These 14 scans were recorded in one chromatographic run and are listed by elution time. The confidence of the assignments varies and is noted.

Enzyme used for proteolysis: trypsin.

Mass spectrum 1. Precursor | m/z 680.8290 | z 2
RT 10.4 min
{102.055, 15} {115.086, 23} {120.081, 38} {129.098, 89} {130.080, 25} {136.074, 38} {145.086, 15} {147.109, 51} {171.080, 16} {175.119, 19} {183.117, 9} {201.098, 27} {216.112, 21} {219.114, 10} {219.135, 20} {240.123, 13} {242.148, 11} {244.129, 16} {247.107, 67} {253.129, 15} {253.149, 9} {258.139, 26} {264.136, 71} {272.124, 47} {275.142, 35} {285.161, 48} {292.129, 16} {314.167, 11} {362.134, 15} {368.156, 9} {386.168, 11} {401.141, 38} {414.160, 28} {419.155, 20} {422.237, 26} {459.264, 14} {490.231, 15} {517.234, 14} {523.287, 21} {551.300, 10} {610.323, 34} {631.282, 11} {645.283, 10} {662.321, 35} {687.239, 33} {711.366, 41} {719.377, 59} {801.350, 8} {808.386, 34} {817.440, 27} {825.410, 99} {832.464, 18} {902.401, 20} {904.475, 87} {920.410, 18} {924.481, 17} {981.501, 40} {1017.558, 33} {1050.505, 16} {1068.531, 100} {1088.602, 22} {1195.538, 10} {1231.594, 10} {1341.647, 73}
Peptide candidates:
1. QYSGVNTSTFQK picked at isotope +1 (prob. 0.99)
Intensity explained: 36%
Cleavages seen: 9 of 11
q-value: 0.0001
Stretches of unproven order: F10-K12
Fragment assignments:
422.237 → y3
523.287 → y4
610.323 → y5
711.366 → y6
825.410 → y7
924.481 → y8
981.501 → y9
1068.531 → y10
1231.594 → y11
292.129 → b2
808.386 → y7-NH3
362.134 → b3-NH3
419.155 → b4-NH3
631.282 → b6-H2O
920.410 → b9-H2O
1195.538 → b11-H2O
264.136 → a2
244.129 → internal SGV
120.081 → imm(F)
136.074 → imm(Y)

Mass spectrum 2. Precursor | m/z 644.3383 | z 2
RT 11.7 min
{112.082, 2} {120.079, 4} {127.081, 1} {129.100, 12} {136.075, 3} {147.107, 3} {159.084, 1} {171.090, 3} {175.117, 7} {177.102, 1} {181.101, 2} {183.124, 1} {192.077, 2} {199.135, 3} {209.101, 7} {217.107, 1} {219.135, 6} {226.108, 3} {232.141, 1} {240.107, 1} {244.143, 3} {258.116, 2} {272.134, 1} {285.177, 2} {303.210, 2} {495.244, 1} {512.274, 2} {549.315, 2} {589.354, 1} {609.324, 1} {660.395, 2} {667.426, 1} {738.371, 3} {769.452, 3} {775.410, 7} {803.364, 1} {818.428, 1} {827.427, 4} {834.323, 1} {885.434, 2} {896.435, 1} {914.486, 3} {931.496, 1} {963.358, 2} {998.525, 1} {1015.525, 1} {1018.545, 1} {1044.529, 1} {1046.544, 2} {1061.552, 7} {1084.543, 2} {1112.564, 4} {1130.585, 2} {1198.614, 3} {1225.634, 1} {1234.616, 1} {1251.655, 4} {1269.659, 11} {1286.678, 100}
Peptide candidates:
1. AHFRPEFLNR picked at isotope +1 (prob. 0.90)
Intensity explained: 61%
Cleavages seen: 8 of 9
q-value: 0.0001
Stretches of unproven order: A1-H2
Fragment assignments:
175.117 → y1
549.315 → y4
775.410 → y6
931.496 → y7
209.101 → b2
512.274 → b4
609.324 → b5
738.371 → b6
885.434 → b7
998.525 → b8
1112.564 → b9
272.134 → y2-NH3
914.486 → y7-NH3
1061.552 → y8-NH3
1198.614 → y9-NH3
495.244 → b4-NH3
1286.678 → parent
120.079 → imm(F)

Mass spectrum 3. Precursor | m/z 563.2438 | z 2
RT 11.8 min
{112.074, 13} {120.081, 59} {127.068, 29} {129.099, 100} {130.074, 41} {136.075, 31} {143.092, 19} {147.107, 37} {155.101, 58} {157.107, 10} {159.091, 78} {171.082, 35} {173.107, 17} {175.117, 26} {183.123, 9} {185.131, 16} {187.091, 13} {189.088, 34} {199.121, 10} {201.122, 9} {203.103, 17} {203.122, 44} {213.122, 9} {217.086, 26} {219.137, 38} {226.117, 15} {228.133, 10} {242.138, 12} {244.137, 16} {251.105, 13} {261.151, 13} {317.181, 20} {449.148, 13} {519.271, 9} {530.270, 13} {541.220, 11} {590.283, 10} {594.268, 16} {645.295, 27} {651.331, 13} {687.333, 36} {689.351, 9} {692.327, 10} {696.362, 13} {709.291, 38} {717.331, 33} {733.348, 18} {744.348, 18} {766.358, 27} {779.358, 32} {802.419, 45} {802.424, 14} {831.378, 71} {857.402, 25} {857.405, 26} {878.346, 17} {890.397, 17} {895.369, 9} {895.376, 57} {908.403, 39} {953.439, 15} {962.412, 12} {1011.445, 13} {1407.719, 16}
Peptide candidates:
1. VMWDM[Oxidation]QSGR (prob. 0.80)
Fragment assignments:
175.117 → y1
594.268 → y5
709.291 → y6
895.369 → y7
157.107 → y1-H2O
530.270 → y5-CH4SO
645.295 → y6-CH4SO
831.378 → y7-CH4SO
878.346 → y7-NH3
962.412 → y8-CH4SO
203.122 → a2
159.091 → imm(W)

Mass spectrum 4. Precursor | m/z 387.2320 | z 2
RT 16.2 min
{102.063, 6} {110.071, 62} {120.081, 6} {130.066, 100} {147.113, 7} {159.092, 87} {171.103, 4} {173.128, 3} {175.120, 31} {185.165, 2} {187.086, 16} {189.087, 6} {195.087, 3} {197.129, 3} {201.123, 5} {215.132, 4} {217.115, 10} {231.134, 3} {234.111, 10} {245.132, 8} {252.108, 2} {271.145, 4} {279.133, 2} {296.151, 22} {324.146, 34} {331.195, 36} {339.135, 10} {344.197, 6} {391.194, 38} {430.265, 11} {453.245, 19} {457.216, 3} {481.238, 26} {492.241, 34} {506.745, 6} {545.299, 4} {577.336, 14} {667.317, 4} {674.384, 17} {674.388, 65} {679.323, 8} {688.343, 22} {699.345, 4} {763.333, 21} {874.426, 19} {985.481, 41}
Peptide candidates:
1. VPFVPSK (prob. 0.98)
Error: +1.4 ppm
Intensity explained: 19%
Cleavages seen: 5 of 6
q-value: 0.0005
Stretches of unproven order: P5-S6
Fragment assignments:
147.113 → y1
331.195 → y3
430.265 → y4
577.336 → y5
674.388 → y6
197.129 → b2
344.197 → b3
217.115 → y2-NH3
120.081 → imm(F)

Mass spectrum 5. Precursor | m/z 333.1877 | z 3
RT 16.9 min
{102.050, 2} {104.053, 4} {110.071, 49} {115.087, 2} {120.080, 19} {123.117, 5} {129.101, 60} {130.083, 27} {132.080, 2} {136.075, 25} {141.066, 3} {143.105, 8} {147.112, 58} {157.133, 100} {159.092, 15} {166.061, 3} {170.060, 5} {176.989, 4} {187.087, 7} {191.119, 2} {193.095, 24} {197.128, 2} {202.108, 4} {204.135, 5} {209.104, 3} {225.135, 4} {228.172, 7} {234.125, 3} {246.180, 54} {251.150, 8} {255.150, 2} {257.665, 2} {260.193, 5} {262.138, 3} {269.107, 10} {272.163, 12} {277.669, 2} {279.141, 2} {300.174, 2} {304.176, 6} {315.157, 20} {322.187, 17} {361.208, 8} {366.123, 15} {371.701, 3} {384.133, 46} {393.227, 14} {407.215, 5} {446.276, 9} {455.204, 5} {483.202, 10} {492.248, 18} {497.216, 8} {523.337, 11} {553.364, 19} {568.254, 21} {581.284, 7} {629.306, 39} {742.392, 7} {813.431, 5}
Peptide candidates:
1. ALAIHMDVK (prob. 0.98)
Error: -1.4 ppm
Intensity explained: 63%
Cleavages seen: 7 of 8
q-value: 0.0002
Specificity: one end was not made by the enzyme
Stretches of unproven order: A1-L2
Fragment assignments:
147.112 → y1
246.180 → y2
361.208 → y3
492.248 → y4
629.306 → y5
315.157 → y5 2+
742.392 → y6
371.701 → y6 2+
813.431 → y7
407.215 → y7 2+
129.101 → y1-H2O
157.133 → a2
228.172 → a3
251.150 → internal IH
269.107 → internal HM
322.187 → internal AIH
384.133 → internal HMD
483.202 → internal HMDV
497.216 → internal IHMD
104.053 → imm(M)
110.071 → imm(H)

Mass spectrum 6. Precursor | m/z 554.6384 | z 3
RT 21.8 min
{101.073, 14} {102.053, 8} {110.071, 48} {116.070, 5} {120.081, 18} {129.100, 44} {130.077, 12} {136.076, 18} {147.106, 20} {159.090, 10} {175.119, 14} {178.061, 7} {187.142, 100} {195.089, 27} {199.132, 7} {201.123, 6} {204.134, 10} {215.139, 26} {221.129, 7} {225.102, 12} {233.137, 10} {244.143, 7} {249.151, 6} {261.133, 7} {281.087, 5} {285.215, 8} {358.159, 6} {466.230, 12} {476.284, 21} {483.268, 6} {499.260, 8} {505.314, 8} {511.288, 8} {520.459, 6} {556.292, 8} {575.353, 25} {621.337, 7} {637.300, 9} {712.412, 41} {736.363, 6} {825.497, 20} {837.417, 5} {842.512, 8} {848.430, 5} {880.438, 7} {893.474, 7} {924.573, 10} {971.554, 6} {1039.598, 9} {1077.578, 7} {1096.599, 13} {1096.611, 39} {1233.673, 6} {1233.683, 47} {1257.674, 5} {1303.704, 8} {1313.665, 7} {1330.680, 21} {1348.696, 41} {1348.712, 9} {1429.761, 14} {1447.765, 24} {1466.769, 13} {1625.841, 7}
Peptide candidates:
1. TIVN[Deamidated]HGDVLHVSTLR (prob. 0.95)
Error: +2.2 ppm
Intensity explained: 52%
Cleavages seen: 11 of 14
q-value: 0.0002
Stretches of unproven order: T1-I2, S12-L14
Fragment assignments:
175.119 → y1
476.284 → y4
575.353 → y5
712.412 → y6
825.497 → y7
924.573 → y8
1039.598 → y9
1096.611 → y10
1233.673 → y11
1348.696 → y12
1447.765 → y13
215.139 → b2
837.417 → b8
511.288 → y9-H2O 2+
1330.680 → y12-H2O
1429.761 → y13-H2O
187.142 → a2
195.089 → internal HG
110.071 → imm(H)

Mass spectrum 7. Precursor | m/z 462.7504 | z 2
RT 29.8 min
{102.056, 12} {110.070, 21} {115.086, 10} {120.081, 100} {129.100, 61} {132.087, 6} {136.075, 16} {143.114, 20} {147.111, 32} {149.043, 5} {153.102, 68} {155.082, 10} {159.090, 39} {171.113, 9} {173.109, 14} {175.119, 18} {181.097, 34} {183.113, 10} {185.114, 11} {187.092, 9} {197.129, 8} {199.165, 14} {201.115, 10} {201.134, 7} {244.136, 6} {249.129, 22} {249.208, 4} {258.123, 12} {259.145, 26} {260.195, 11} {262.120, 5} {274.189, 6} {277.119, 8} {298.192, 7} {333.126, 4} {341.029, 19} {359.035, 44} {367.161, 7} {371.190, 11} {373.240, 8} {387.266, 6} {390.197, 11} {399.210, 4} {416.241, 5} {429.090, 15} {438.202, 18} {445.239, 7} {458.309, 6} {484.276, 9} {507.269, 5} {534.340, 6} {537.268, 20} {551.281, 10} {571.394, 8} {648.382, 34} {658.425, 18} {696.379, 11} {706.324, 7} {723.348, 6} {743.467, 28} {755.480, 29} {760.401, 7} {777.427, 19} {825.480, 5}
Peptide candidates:
1. FENFIVR (prob. 0.90)
Error: -0.3 ppm
Intensity explained: 21%
Cleavages seen: 6 of 6
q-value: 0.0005
Specificity: one end was not made by the enzyme
Stretches of unproven order: none
Fragment assignments:
175.119 → y1
274.189 → y2
387.266 → y3
534.340 → y4
648.382 → y5
777.427 → y6
277.119 → b2
760.401 → y6-NH3
102.056 → imm(E)
120.081 → imm(F)

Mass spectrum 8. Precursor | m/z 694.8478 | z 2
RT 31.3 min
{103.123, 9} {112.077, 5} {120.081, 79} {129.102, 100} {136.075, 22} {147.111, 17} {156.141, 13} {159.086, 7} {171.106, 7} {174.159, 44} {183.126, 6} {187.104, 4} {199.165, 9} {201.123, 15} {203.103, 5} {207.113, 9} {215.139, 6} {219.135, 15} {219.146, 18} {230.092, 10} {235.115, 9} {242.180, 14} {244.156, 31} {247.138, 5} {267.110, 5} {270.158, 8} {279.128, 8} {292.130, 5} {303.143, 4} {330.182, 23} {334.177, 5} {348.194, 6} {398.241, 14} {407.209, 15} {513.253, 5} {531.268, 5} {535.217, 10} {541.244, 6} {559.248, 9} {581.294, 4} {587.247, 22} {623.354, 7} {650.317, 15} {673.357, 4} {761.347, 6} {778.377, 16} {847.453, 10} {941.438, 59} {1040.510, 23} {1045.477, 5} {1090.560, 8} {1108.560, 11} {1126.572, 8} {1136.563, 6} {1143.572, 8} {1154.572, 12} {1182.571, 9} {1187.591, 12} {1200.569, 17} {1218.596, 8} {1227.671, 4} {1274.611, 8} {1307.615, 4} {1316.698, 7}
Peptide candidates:
1. LSFVYQNEYPK picked at isotope +1 (prob. 0.99)
Intensity explained: 47%
Cleavages seen: 7 of 10
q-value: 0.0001
Stretches of unproven order: N7-P10
Fragment assignments:
147.111 → y1
650.317 → y5
778.377 → y6
941.438 → y7
1040.510 → y8
1187.591 → y9
1274.611 → y10
201.123 → b2
348.194 → b3
129.102 → y1-H2O
761.347 → y6-NH3
330.182 → b3-H2O
334.177 → internal SFV
535.217 → internal YQNE
120.081 → imm(F)
136.075 → imm(Y)

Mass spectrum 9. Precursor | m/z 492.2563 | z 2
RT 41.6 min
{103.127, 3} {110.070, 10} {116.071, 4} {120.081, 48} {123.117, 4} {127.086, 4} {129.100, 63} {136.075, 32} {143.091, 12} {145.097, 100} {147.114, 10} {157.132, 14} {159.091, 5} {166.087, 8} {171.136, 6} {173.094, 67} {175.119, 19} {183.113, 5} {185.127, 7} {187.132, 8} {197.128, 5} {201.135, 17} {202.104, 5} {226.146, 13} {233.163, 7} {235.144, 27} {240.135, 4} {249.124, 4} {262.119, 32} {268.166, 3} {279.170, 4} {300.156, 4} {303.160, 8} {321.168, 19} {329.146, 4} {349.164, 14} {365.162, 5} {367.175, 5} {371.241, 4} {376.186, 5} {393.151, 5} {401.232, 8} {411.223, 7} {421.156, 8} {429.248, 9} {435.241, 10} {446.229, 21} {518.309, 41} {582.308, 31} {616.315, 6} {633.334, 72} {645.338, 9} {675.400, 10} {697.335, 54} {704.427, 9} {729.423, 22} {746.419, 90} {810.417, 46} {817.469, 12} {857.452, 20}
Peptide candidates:
1. TALDFLM[Oxidation]R picked at isotope +1 (prob. 0.99)
Intensity explained: 55%
Cleavages seen: 5 of 7
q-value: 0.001
Stretches of unproven order: T1-A2, L6-M7
Fragment assignments:
175.119 → y1
435.241 → y3
582.308 → y4
697.335 → y5
349.164 → y5 2+
810.417 → y6
173.094 → b2
371.241 → y3-CH4SO
518.309 → y4-CH4SO
633.334 → y5-CH4SO
746.419 → y6-CH4SO
268.166 → b3-H2O
145.097 → a2
300.156 → internal ALD
376.186 → internal LDF
120.081 → imm(F)

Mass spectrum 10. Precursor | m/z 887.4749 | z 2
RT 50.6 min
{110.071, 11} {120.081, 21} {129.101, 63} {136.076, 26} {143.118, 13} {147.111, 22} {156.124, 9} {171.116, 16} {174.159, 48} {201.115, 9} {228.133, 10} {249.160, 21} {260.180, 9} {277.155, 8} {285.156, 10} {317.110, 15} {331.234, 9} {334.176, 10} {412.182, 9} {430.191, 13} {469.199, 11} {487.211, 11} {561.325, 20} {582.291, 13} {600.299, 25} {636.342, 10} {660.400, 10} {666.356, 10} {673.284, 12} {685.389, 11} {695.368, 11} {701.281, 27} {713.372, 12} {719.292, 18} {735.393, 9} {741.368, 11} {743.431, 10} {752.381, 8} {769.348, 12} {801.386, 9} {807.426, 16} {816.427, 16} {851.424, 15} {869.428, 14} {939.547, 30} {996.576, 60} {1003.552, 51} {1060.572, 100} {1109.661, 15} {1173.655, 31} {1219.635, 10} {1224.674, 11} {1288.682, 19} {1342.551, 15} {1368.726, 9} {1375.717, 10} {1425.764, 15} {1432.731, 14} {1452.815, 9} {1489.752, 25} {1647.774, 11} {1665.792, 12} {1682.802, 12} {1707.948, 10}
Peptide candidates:
1. DSNLGIIDVNLQSSLGK picked at isotope +1 (prob. 0.85)
Intensity explained: 31%
Cleavages seen: 6 of 16
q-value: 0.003
Stretches of unproven order: D1-N3, D8-G16
Fragment assignments:
147.111 → y1
1060.572 → y10
1173.655 → y11
317.110 → b3
430.191 → b4
487.211 → b5
600.299 → b6
713.372 → b7
129.101 → y1-H2O
412.182 → b4-H2O
469.199 → b5-H2O
582.291 → b6-H2O
695.368 → b7-H2O
685.389 → a7
285.156 → internal NLG

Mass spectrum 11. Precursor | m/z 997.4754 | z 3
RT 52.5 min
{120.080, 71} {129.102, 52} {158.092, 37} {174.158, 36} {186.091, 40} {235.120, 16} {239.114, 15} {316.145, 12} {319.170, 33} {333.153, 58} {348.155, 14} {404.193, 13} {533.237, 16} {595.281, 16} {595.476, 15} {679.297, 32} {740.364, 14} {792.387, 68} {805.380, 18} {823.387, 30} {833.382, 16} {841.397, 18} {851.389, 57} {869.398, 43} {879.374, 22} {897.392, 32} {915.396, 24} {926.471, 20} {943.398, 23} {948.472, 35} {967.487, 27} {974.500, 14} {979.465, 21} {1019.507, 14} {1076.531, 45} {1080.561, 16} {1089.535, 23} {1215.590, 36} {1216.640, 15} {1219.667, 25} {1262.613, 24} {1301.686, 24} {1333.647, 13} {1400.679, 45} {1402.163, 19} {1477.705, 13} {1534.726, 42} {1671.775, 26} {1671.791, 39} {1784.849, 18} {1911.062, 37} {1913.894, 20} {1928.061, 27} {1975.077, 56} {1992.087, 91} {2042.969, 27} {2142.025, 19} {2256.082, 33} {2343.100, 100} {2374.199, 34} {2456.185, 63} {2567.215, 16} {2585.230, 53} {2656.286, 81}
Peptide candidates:
1. NAFAELSNVEEIHGGSAWGAGVIASSDGSR picked at isotope +2 (prob. 0.99)
Intensity explained: 51%
Cleavages seen: 21 of 29
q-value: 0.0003
Stretches of unproven order: N1-A2, G15-S16, G21-V22, A24-D27, G28-R30
Fragment assignments:
319.170 → y3
679.297 → y7
792.387 → y8
948.472 → y10
1019.507 → y11
1076.531 → y12
1262.613 → y13
1333.647 → y14
1477.705 → y16
1534.726 → y17
1671.791 → y18
1784.849 → y19
1913.894 → y20
2042.969 → y21
2142.025 → y22
2256.082 → y23
2343.100 → y24
2456.185 → y25
2585.230 → y26
2656.286 → y27
1402.163 → y28 2+
186.091 → b2
333.153 → b3
404.193 → b4
533.237 → b5
2567.215 → y26-H2O
158.092 → a2
348.155 → internal FAE
120.080 → imm(F)

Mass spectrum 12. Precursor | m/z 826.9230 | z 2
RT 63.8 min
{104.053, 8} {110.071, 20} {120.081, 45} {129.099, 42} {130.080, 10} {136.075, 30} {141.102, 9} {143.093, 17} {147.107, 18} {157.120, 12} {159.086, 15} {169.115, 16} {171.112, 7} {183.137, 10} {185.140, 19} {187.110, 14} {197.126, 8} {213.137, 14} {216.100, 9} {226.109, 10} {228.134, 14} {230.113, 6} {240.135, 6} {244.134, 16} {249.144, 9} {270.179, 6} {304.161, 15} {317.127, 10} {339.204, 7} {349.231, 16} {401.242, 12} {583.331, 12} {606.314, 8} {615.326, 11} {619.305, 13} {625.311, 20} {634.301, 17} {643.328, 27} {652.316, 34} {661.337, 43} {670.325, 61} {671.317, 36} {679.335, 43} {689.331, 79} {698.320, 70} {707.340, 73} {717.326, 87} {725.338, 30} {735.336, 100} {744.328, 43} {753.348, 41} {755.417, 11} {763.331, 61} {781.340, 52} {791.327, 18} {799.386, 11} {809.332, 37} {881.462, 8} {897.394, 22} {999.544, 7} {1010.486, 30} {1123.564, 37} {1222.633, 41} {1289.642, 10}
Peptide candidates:
1. GAMGIVLIYDVTDER picked at isotope +1 (prob. 0.90)
Intensity explained: 12%
Cleavages seen: 7 of 14
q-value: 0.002
Stretches of unproven order: G1-G4, Y9-D10, V11-D13, E14-R15
Fragment assignments:
304.161 → y2
619.305 → y5
897.394 → y7
1010.486 → y8
1123.564 → y9
1222.633 → y10
317.127 → b4
104.053 → imm(M)
136.075 → imm(Y)

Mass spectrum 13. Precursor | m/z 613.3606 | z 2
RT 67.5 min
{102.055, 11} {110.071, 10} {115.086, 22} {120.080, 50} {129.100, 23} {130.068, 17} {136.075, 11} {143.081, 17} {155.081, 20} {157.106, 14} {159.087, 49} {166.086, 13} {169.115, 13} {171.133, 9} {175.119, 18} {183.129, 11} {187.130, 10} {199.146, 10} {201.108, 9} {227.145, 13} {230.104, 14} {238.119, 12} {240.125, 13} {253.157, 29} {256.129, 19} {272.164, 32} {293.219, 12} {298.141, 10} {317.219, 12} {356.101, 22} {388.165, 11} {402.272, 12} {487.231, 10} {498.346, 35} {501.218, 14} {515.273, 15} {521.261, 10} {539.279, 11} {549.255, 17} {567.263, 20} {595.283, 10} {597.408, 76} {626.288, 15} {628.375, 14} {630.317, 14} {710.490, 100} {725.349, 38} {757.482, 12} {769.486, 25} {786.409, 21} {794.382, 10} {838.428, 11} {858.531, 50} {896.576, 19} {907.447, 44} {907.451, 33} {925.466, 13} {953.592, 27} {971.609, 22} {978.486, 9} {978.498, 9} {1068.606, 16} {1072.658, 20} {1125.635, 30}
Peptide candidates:
1. VGDGWLVLLPR picked at isotope +1 (prob. 0.99)
Intensity explained: 26%
Cleavages seen: 8 of 10
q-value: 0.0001
Stretches of unproven order: L8-P10
Fragment assignments:
175.119 → y1
498.346 → y4
597.408 → y5
710.490 → y6
896.576 → y7
953.592 → y8
1068.606 → y9
1125.635 → y10
129.100 → a2

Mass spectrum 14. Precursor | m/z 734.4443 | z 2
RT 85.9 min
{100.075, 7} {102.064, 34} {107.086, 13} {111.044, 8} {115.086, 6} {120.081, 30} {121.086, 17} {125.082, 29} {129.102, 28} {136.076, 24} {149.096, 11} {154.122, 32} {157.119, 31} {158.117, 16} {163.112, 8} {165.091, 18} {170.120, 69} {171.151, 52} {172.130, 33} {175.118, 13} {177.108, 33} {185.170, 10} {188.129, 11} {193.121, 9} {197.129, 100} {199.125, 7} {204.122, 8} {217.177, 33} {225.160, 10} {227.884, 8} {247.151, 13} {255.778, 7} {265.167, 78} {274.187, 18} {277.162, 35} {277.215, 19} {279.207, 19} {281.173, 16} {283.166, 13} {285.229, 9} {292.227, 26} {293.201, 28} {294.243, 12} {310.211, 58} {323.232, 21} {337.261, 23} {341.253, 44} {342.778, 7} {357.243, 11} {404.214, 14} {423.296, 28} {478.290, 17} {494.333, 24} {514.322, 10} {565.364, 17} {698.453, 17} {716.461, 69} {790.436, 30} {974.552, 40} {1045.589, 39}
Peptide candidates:
1. [Delta:H(2)C(2)]-VAILAAISSLVDAAK (prob. 0.85)
Error: +2.2 ppm
Intensity explained: 26%
Cleavages seen: 7 of 14
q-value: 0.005
Stretches of unproven order: V1-A2, S8-V11, D12-K15
Fragment assignments:
404.214 → y4
790.436 → y8
974.552 → y10
1045.589 → y11
197.129 → b2
310.211 → b3
423.296 → b4
494.333 → b5
565.364 → b6
129.102 → y1-H2O